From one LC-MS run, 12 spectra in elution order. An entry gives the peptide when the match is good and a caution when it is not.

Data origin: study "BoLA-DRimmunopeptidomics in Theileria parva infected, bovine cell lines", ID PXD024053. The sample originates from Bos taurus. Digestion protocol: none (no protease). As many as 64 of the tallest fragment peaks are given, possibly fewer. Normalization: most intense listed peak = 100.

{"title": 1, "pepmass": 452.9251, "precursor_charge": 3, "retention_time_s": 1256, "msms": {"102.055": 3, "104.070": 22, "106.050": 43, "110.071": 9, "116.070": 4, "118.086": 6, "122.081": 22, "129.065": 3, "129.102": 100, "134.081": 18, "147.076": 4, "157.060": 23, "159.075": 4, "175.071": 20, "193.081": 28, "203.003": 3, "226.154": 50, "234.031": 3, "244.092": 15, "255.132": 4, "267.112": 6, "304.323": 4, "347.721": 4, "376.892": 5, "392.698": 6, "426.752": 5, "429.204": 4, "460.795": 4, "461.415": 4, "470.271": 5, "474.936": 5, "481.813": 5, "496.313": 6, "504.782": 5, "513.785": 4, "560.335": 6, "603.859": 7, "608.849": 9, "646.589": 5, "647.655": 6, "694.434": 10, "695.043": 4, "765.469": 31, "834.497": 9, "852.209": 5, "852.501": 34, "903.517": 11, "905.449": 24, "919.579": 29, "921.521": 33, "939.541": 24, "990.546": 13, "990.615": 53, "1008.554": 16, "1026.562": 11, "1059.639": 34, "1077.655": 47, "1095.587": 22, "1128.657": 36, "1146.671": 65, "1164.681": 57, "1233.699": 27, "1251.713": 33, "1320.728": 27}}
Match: PKPKRAAVAASSSS
Est. probability: 90%
Chemical formula: C57H101N19O19 | Explained intensity: 43% | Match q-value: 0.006 | Order not fixed by the main ion series: P1-K2, P3-A9
Peak identities: [(106.050, "y1"), (159.075, "AS internal"), (175.071, "y2-H2O"), (193.081, "y2"), (226.154, "b2"), (919.579, "b9"), (990.615, "b10"), (1059.639, "b11-H2O"), (1077.655, "b11"), (1146.671, "b12-H2O"), (1164.681, "b12"), (1233.699, "b13-H2O"), (1251.713, "b13")]

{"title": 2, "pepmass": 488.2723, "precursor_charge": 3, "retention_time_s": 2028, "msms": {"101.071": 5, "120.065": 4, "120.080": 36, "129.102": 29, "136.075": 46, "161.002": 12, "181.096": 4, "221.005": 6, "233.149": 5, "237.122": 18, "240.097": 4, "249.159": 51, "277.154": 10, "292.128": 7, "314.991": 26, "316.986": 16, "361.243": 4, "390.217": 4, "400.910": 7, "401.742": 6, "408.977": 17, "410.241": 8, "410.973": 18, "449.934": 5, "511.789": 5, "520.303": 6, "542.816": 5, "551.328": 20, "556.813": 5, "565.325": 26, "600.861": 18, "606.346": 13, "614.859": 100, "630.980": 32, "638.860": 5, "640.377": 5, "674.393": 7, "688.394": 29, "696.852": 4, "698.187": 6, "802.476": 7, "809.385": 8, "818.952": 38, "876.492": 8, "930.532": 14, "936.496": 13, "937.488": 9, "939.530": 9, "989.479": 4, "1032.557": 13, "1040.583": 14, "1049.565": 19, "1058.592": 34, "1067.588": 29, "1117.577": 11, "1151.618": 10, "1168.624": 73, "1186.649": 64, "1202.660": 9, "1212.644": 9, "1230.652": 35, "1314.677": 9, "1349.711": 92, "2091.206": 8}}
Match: LYQQQGRLDKLT
Est. probability: 99%
Chemical formula: C64H107N19O20 | Explained intensity: 35% | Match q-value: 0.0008 | Order not fixed by the main ion series: G6-D9
Peak identities: [(101.071, "imm(Q)"), (120.065, "y1"), (136.075, "imm(Y)"), (233.149, "y2"), (249.159, "a2"), (277.154, "b2"), (361.243, "y3"), (401.742, "y7^2"), (802.476, "y7"), (930.532, "y8"), (1040.583, "y9-H2O"), (1058.592, "y9"), (1186.649, "y10"), (1202.660, "a10"), (1212.644, "b10-H2O"), (1230.652, "b10"), (1349.711, "y11")]

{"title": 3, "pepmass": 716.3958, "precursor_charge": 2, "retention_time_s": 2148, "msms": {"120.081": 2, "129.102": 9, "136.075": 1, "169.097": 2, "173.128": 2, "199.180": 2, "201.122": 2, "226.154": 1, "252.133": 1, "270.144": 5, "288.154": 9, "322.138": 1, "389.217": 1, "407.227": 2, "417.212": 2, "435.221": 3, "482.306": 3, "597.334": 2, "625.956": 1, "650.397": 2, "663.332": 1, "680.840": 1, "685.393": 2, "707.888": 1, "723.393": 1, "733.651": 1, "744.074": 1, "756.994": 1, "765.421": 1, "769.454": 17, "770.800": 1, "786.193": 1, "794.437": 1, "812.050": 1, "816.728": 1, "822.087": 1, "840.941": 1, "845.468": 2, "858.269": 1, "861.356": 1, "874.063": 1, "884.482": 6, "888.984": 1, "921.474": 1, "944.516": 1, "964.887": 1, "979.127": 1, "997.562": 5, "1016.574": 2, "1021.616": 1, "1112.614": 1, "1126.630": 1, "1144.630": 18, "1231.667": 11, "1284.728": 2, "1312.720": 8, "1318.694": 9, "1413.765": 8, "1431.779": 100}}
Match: LSSFIDPKKQPAT
Est. probability: 99%
Chemical formula: C65H106N16O20 | Explained intensity: 78% | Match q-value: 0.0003 | Order not fixed by the main ion series: P7-K9, P11-A12
Peak identities: [(120.081, "imm(F)"), (173.128, "a2"), (201.122, "b2"), (270.144, "b3-H2O"), (288.154, "b3"), (322.138, "SSF internal"), (407.227, "a4"), (417.212, "b4-H2O"), (435.221, "b4"), (482.306, "PKKQ internal"), (650.397, "PKKQPA internal"), (663.332, "b6"), (769.454, "y7"), (884.482, "y8"), (997.562, "y9"), (1016.574, "b9"), (1126.630, "b10-H2O"), (1144.630, "b10"), (1231.667, "y11"), (1284.728, "a12"), (1312.720, "b12"), (1318.694, "y12"), (1431.779, "precursor")]

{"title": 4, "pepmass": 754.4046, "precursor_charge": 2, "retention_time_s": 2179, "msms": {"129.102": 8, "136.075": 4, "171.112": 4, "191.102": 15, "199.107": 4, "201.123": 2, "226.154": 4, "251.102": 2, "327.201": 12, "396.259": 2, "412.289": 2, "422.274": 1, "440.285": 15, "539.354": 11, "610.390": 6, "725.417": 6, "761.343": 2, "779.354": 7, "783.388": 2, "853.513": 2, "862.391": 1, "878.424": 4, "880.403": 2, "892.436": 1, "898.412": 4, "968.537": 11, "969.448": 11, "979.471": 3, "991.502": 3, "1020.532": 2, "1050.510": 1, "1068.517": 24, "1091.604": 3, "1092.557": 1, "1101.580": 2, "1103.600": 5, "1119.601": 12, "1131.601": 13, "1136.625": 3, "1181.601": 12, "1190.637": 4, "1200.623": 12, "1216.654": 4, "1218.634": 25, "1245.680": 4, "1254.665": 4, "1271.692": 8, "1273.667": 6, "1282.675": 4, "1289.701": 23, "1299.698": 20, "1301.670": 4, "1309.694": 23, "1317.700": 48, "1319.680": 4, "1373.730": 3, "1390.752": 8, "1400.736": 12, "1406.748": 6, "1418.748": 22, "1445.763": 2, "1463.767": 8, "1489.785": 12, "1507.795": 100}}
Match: TPKIVADKDYSVTA
Est. probability: 99%
Chemical formula: C67H110N16O23 | Explained intensity: 80% | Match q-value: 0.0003 | Order not fixed by the main ion series: none
Peak identities: [(136.075, "imm(Y)"), (171.112, "a2"), (191.102, "y2"), (199.107, "b2"), (201.123, "VT internal"), (226.154, "PK internal"), (251.102, "YS internal"), (327.201, "b3"), (412.289, "a4"), (422.274, "b4-H2O"), (440.285, "b4"), (539.354, "b5"), (610.390, "b6"), (725.417, "b7"), (783.388, "y7"), (853.513, "b8"), (880.403, "y8-H2O"), (898.412, "y8"), (968.537, "b9"), (969.448, "y9"), (1050.510, "y10-H2O"), (1068.517, "y10"), (1103.600, "a10"), (1131.601, "b10"), (1181.601, "y11"), (1190.637, "a11"), (1200.623, "b11-H2O"), (1218.634, "b11"), (1289.701, "a12"), (1299.698, "b12-H2O"), (1309.694, "y12"), (1317.700, "b12"), (1390.752, "a13"), (1400.736, "b13-H2O"), (1406.748, "y13"), (1418.748, "b13"), (1507.795, "precursor")]

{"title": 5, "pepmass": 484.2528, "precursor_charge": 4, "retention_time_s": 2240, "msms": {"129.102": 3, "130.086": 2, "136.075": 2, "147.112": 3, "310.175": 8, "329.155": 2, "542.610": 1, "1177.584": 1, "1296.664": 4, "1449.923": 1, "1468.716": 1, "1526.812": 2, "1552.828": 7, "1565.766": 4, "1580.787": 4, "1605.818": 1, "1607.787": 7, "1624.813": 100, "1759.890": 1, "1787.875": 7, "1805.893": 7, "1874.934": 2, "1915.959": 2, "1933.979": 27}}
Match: RGDFFRATSRLTTDYK
Est. probability: 60%
Peak identities: [(129.102, "y1-H2O"), (130.086, "y1-NH3"), (136.075, "imm(Y)"), (147.112, "y1"), (310.175, "y2"), (329.155, "b3"), (1177.584, "b10-NH3"), (1605.818, "y13"), (1607.787, "b14-NH3"), (1624.813, "b14"), (1759.890, "a15"), (1787.875, "b15"), (1933.979, "precursor")]

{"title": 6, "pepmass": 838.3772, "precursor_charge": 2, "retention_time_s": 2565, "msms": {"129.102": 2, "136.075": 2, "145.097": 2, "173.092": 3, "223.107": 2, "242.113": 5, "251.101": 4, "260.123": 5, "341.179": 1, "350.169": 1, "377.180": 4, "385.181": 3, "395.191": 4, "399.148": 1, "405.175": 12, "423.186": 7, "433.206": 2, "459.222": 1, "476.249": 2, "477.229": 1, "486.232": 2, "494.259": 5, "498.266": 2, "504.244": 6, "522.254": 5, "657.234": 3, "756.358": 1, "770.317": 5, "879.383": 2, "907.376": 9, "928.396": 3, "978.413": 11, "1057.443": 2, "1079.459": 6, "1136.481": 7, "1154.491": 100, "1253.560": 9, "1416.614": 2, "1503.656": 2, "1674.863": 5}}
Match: TASYVPEGDEEIHATG
Est. probability: 99%
Chemical formula: C71H106N18O29 | Explained intensity: 79% | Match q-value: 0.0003 | Order not fixed by the main ion series: T1-A2, G8-E11, H13-G16
Peak identities: [(136.075, "imm(Y)"), (145.097, "a2"), (173.092, "b2"), (223.107, "SY-CO internal"), (242.113, "b3-H2O"), (251.101, "SY internal"), (260.123, "b3"), (350.169, "SYV internal"), (385.181, "y4"), (395.191, "a4"), (399.148, "PEGD internal"), (405.175, "b4-H2O"), (423.186, "b4"), (494.259, "a5"), (498.266, "y5"), (504.244, "b5-H2O"), (522.254, "b5"), (657.234, "PEGDEE internal"), (928.396, "y9"), (1057.443, "y10"), (1136.481, "y11-H2O"), (1154.491, "y11"), (1253.560, "y12"), (1416.614, "y13"), (1503.656, "y14")]

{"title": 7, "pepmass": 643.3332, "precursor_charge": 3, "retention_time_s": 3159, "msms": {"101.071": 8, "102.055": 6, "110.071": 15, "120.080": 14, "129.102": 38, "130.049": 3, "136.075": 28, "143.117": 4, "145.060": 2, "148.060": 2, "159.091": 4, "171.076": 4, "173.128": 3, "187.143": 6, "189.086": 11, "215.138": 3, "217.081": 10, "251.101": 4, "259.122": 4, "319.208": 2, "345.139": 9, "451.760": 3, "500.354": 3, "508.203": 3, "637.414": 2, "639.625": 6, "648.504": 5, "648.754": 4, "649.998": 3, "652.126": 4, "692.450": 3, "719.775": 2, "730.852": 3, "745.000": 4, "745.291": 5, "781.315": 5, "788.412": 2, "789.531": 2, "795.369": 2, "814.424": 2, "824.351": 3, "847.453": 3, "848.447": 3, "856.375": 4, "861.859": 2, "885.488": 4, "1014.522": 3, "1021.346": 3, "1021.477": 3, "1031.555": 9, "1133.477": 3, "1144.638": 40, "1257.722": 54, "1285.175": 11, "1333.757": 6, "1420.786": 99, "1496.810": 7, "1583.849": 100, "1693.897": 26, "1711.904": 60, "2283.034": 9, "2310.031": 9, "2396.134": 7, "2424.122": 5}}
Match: SEQYYIIEVNARLSRS
Est. probability: 90%
Chemical formula: C84H134N24O28 | Explained intensity: 66% | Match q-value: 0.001 | Order not fixed by the main ion series: S1-E2, V9-S16
Peak identities: [(101.071, "imm(Q)"), (102.055, "imm(E)"), (136.075, "imm(Y)"), (189.086, "a2"), (217.081, "b2"), (345.139, "b3"), (451.760, "y8^2"), (508.203, "b4"), (847.453, "y14-H2O^2"), (885.488, "y8-NH3"), (1014.522, "y9-NH3"), (1031.555, "y9"), (1144.638, "y10"), (1257.722, "y11"), (1420.786, "y12"), (1583.849, "y13"), (1693.897, "y14-H2O"), (1711.904, "y14")]

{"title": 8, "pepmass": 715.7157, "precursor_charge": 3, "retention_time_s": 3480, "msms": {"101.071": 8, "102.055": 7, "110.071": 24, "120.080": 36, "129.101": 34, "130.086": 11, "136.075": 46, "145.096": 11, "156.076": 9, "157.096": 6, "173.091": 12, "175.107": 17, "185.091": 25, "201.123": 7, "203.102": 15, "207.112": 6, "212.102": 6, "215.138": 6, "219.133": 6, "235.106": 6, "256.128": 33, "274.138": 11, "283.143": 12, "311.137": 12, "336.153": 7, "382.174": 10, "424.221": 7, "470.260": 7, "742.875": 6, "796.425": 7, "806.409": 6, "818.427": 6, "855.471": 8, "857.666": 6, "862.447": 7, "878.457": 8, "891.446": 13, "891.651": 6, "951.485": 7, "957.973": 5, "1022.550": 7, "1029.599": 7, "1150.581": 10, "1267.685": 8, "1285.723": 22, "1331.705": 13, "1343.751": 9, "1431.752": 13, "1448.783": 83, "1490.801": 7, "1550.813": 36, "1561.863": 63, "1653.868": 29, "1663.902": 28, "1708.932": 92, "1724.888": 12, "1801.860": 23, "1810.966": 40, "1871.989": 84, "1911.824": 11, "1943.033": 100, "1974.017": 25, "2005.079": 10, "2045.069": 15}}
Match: TTAYFLYQQQGRLDKLTV
Est. probability: 99%
Chemical formula: C98H153N25O29 | Explained intensity: 62% | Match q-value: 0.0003 | Order not fixed by the main ion series: Q10-L16, T17-V18
Peak identities: [(101.071, "imm(Q)"), (120.080, "imm(F)"), (136.075, "imm(Y)"), (145.096, "TA-CO internal"), (173.091, "TA internal"), (175.107, "a2"), (185.091, "b2-H2O"), (201.123, "y2-H2O"), (203.102, "b2"), (207.112, "AY-CO internal"), (215.138, "LT internal"), (219.133, "y2"), (235.106, "AY internal"), (256.128, "b3-H2O"), (274.138, "b3"), (283.143, "YF-CO internal"), (311.137, "YF internal"), (336.153, "TAY internal"), (382.174, "AYF internal"), (424.221, "YFL internal"), (1022.550, "y17^2"), (1029.599, "y9"), (1285.723, "y11"), (1431.752, "y12-NH3"), (1448.783, "y12"), (1561.863, "y13"), (1708.932, "y14"), (1871.989, "y15"), (1943.033, "y16")]

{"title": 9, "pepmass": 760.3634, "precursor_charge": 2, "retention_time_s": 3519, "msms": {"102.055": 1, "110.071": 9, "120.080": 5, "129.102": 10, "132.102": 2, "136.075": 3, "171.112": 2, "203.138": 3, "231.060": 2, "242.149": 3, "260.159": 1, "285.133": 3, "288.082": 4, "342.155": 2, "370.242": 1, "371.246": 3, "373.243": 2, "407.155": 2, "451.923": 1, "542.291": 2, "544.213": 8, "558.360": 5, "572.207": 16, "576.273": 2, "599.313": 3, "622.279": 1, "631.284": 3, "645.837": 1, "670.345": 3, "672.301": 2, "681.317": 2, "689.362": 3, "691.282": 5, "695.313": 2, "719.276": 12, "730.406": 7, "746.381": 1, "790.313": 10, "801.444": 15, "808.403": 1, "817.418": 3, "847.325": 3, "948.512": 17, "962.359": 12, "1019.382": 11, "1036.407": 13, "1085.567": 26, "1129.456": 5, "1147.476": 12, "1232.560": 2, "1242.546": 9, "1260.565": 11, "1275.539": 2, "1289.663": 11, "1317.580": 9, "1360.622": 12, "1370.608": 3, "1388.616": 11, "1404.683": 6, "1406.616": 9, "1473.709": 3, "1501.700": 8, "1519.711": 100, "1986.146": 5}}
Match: DDGFHFAGDGKLGAI
Est. probability: 99%
Chemical formula: C68H98N18O22 | Explained intensity: 80% | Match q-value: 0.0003 | Order not fixed by the main ion series: G8-D9
Peak identities: [(110.071, "imm(H)"), (120.080, "imm(F)"), (132.102, "y1"), (171.112, "LG internal"), (203.138, "y2"), (231.060, "b2"), (242.149, "y3-H2O"), (260.159, "y3"), (285.133, "FH internal"), (288.082, "b3"), (342.155, "GFH internal"), (370.242, "KLGA internal"), (373.243, "y4"), (544.213, "a5"), (558.360, "y6"), (572.207, "b5"), (691.282, "a6"), (719.276, "b6"), (730.406, "y8"), (790.313, "b7"), (801.444, "y9"), (948.512, "y10"), (962.359, "b9"), (1019.382, "b10"), (1085.567, "y11"), (1129.456, "b11-H2O"), (1147.476, "b11"), (1232.560, "a12"), (1242.546, "b12-H2O"), (1260.565, "b12"), (1289.663, "y13"), (1317.580, "b13"), (1360.622, "a14"), (1370.608, "b14-H2O"), (1388.616, "b14"), (1404.683, "y14"), (1519.711, "precursor")]

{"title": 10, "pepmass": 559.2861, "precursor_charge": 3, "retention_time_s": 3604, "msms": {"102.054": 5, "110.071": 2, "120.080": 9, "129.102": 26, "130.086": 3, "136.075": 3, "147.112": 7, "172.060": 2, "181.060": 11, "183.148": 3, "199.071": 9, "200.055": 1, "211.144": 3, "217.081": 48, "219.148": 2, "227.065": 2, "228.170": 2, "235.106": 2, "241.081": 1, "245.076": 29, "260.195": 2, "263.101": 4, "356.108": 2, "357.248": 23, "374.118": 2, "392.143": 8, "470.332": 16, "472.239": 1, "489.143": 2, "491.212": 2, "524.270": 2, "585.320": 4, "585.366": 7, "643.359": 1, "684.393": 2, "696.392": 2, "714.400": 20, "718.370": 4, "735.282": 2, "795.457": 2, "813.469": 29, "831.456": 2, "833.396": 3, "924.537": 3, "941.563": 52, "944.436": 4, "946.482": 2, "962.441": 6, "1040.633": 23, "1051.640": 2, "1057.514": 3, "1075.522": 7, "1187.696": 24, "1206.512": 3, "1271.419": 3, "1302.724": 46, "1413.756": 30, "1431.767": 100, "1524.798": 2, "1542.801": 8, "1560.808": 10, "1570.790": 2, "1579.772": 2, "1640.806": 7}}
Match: DEEDFVKVEDLPLK
Est. probability: 99%
Chemical formula: C75H118N16O27 | Explained intensity: 87% | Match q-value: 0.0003 | Order not fixed by the main ion series: E9-D10
Peak identities: [(102.054, "imm(E)"), (120.080, "imm(F)"), (129.102, "y1-H2O"), (130.086, "y1-NH3"), (147.112, "y1"), (183.148, "LP-CO internal"), (211.144, "LP internal"), (217.081, "a2"), (227.065, "b2-H2O"), (228.170, "VK internal"), (235.106, "DF-CO internal"), (245.076, "b2"), (260.195, "y2"), (263.101, "DF internal"), (356.108, "b3-H2O"), (357.248, "y3"), (374.118, "b3"), (392.143, "EDF internal"), (470.332, "y4"), (472.239, "KVED internal"), (489.143, "b4"), (491.212, "EDFV internal"), (643.359, "y11-NH3^2"), (696.392, "y6-H2O"), (714.400, "y6"), (735.282, "b6"), (795.457, "y7-H2O"), (813.469, "y7"), (924.537, "y8-NH3"), (941.563, "y8"), (944.436, "b8-H2O"), (962.441, "b8"), (1040.633, "y9"), (1187.696, "y10"), (1206.512, "b10"), (1302.724, "y11"), (1413.756, "y12-H2O"), (1431.767, "y12"), (1542.801, "y13-H2O"), (1560.808, "y13")]

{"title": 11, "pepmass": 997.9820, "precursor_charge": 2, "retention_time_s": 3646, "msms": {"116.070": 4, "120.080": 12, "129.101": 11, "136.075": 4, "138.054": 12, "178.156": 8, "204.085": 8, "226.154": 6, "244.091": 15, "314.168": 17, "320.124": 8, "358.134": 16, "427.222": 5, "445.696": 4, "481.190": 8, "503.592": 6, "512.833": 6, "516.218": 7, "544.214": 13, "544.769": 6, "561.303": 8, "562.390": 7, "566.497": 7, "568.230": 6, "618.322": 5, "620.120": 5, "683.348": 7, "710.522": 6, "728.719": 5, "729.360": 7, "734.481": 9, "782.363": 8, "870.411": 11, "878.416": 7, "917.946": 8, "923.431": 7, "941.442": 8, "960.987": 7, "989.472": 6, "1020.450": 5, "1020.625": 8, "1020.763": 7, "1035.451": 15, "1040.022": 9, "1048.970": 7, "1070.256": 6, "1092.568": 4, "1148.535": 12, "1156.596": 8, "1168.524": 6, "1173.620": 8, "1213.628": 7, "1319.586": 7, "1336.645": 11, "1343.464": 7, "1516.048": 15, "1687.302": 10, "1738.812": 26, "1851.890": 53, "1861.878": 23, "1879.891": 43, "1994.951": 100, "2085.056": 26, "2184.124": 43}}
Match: DQNWYKAELNGKDGFIP
Est. probability: 90%
Chemical formula: C91H131N23O28 | Explained intensity: 46% | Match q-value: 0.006 | Order not fixed by the main ion series: D1-Q2, Y5-E8, N10-G11, K12-I16
Peak identities: [(116.070, "y1"), (120.080, "imm(F)"), (136.075, "imm(Y)"), (244.091, "b2"), (314.168, "AEL internal"), (320.124, "DGF internal"), (358.134, "b3"), (516.218, "a4"), (544.214, "b4"), (989.472, "precursor-NH3^2"), (1035.451, "b8"), (1148.535, "b9"), (1319.586, "b11"), (1851.890, "a16"), (1861.878, "b16-H2O"), (1879.891, "b16"), (1994.951, "precursor")]

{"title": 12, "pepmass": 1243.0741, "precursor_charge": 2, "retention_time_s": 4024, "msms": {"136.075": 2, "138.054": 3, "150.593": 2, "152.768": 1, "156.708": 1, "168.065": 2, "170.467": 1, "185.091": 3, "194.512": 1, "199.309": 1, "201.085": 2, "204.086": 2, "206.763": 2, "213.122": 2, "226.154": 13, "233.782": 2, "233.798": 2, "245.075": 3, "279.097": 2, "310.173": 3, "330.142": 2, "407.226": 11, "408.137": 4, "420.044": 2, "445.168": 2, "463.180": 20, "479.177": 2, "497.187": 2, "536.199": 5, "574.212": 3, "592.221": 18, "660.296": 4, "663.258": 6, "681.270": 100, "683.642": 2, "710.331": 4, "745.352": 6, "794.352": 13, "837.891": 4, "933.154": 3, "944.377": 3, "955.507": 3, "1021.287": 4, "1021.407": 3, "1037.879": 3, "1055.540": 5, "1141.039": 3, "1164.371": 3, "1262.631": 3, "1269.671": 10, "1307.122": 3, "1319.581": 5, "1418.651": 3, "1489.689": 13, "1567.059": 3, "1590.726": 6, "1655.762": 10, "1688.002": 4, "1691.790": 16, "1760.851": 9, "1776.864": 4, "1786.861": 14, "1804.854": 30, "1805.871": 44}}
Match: DESGFPKPPSYNVATTLPSYDEA
Est. probability: 90%
Chemical formula: C111H161N25O40 | Explained intensity: 74% | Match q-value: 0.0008 | Order not fixed by the main ion series: D1-E2, S3-F5, P6-N12, P18-S19, Y20-A23
Peak identities: [(136.075, "imm(Y)"), (185.091, "PS internal"), (201.085, "y2-H2O"), (226.154, "PK internal"), (245.075, "b2"), (279.097, "YD internal"), (408.137, "YDE internal"), (463.180, "PSYD internal"), (479.177, "y4-H2O"), (497.187, "y4"), (536.199, "b5"), (592.221, "PSYDE internal"), (660.296, "b12^2"), (663.258, "y6-H2O"), (681.270, "y6"), (745.352, "b14^2"), (794.352, "y7"), (837.891, "b16-NH3^2"), (1319.581, "b12"), (1418.651, "b13"), (1489.689, "b14"), (1590.726, "b15"), (1691.790, "b16"), (1776.864, "a17"), (1786.861, "b17-H2O"), (1804.854, "b17"), (1805.871, "b17 isotope")]